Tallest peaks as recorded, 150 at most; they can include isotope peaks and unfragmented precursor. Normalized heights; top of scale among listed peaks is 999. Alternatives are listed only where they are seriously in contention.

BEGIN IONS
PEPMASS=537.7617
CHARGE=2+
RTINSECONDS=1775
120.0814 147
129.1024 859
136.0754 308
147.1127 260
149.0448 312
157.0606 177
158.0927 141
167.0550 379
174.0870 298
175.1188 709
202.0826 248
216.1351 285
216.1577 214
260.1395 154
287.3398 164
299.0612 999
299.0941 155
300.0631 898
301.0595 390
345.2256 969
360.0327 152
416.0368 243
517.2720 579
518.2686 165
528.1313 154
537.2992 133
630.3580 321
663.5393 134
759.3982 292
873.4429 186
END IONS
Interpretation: NSNEIGDGIR, probability 0.99
Modifications: none | Molecular formula: C42H71N15O18 | Calculated monoisotopic mass: 1073.5102 Da | Error: -1.2 ppm | Share of listed intensity explained: 36% | Backbone bonds with an ion: 6 of 9 | Observed mass: 1073.509 Da | Termini: one end was not made by the enzyme
Fragment matches: 345.2256 [y3]; 175.1188 [y1]; 517.2720 [y5]; 630.3580 [y6]; 174.0870 [a2]; 759.3982 [y7]; 202.0826 [b2]; 873.4429 [y8]; 158.0927 [y1-NH3]

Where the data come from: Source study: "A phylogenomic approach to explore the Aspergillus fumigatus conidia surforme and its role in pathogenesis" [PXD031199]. Cleaved with trypsin. Analysis was carried out on Q Exactive HF.